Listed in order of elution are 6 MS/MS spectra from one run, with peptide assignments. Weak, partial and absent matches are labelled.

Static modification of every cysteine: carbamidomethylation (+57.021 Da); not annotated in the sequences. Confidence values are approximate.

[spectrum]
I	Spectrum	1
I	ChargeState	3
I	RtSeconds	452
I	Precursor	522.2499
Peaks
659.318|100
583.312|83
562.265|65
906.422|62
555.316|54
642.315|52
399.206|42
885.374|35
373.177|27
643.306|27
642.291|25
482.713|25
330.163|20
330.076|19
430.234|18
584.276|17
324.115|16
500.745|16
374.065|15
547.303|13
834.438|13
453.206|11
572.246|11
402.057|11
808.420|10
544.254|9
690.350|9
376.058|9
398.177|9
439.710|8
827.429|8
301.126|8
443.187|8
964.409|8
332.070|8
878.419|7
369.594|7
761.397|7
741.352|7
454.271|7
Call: TDRPLPEN[-17.0265]PYHSR (0.70); else something else (0.30)
Neutral mass: 1563.728 Da
Annotated peaks:
internal-YH 301.126
internal-PEN[-17.0265] 324.115
y5++ 330.163
b3 373.177
internal-PYH 398.177
y3 399.206
y7++ 443.187
b4-NH3 453.206
y8-H2O++ 482.713
y4-H2O 544.254
a5 555.316
y4 562.265
b5 583.312
y5-NH3 642.291
y5 659.318
y7 885.374
b8 906.422
y8-H2O 964.409

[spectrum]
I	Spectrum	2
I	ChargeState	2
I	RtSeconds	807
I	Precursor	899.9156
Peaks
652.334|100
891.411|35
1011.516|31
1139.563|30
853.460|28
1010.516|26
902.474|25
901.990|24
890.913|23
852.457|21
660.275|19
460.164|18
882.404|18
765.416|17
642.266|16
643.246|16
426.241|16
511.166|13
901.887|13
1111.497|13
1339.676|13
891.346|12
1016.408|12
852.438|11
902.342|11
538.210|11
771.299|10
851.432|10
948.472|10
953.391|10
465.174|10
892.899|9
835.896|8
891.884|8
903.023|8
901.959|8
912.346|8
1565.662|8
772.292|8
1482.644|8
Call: ESENSIEGTSLPEHAAK (0.90)
Share of listed intensity explained: 59% | Neutral mass: 1797.817 Da
Annotated peaks:
y4 426.241
b4 460.164
b6-H2O 642.266
b6-NH3 643.246
y6 652.334
b6 660.275
y7 765.416
b7-H2O 771.299
b7-NH3 772.292
y8 852.457
parent-H2O++ 890.913
parent-NH3++ 891.411
y10 1010.516
y10 iso1 1011.516
b10-H2O 1016.408
y11 1139.563
y13 1339.676

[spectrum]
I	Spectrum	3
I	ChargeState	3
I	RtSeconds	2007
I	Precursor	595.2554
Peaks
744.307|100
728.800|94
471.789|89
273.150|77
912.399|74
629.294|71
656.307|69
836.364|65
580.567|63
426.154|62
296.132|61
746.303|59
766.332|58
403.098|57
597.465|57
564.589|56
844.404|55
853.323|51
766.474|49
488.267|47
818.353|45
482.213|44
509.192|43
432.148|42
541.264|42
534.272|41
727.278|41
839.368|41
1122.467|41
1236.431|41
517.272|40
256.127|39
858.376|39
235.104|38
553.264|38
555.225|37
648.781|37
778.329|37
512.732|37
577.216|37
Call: EVVCHASAWDFYN[+0.9840]GK (0.85); else something else (0.15)
Share of listed intensity explained: 30% | Neutral mass: 1782.744 Da
Annotated peaks:
internal-HAS 296.132
y4 482.213
y5 629.294
y11++ 648.781
y6-NH3 727.278
y12++ 728.800
y6 744.307
y13++ 778.329
b8-H2O 836.364
y7-H2O 912.399

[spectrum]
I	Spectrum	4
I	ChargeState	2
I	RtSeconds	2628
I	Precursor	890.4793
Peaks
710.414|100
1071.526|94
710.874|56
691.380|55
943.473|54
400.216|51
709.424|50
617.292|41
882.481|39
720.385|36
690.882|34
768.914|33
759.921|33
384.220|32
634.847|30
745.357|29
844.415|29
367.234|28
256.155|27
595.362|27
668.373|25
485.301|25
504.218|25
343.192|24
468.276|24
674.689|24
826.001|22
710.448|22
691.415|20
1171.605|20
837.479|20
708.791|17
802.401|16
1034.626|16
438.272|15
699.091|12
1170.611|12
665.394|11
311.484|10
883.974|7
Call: TAAVGPLVGAVVQGTNST[-18.0106]R (0.35); else TAAVGPLVGAVVQGT[-18.0106]NSTR (0.30); else TAAVGPLVGAVVQGTNS[-18.0106]TR (0.20); else something else (0.15)
Neutral mass: 1778.944 Da
Annotated peaks under the best match:
b4 343.192
internal-VGPL 367.234
internal-VVQG 384.220
b5 400.216
y6 617.292
y14++ 690.882
y14++ iso1 691.380
b8-H2O 691.415
b8 709.424
y15-NH3++ 710.874
y7 745.357
y16-H2O++ 759.921
y16++ 768.914
b10 837.479
y8 844.415
y9 943.473
y11 1071.526
y12 1170.611

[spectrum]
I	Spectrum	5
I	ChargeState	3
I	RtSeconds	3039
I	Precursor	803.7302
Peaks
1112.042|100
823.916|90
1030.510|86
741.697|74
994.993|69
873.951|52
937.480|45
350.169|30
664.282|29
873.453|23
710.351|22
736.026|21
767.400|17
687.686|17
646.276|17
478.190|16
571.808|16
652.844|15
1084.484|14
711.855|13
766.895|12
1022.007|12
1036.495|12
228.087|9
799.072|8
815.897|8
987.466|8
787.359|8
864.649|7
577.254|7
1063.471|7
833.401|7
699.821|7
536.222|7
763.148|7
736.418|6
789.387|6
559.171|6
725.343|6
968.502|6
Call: SVYADQVNIDYLMNRPQNLR (0.90)
Share of listed intensity explained: 71% | Neutral mass: 2408.169 Da | Peptide ends: one end was not made by the enzyme
Annotated peaks:
b3 350.169
internal-YADQ 478.190
b6-H2O 646.276
y10++ 652.844
b6 664.282
y11++ 710.351
y18+++ 741.697
y12++ 766.895
y12++ iso1 767.400
y13++ 823.916
y14++ 873.453
y15++ 937.480
y16++ 994.993
y17-NH3++ 1022.007
y17++ 1030.510
y18++ 1112.042

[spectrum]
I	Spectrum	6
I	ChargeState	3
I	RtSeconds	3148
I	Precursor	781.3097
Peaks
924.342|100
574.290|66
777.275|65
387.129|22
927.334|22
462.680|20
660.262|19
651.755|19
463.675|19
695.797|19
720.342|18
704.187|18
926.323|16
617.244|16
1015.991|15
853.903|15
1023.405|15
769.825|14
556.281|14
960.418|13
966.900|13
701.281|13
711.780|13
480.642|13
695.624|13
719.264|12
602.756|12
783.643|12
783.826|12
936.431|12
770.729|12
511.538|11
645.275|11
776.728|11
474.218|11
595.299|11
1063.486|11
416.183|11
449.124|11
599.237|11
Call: GGSKPFPCEEDDVFCGMLHC (0.90)
Share of listed intensity explained: 53% | Neutral mass: 2340.907 Da | Peptide ends: one end was not made by the enzyme
Annotated peaks:
internal-PCE 387.129
b8++ 416.183
y7++ 462.680
b6-H2O 556.281
b6 574.290
b11++ 602.756
y5 617.244
b12-NH3++ 651.755
b12++ 660.262
b13-NH3++ 701.281
y6 777.275
y7 924.342
b9 960.418
y8 1023.405

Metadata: Protein cleavage by trypsin. Analysis was carried out on timsTOF Pro.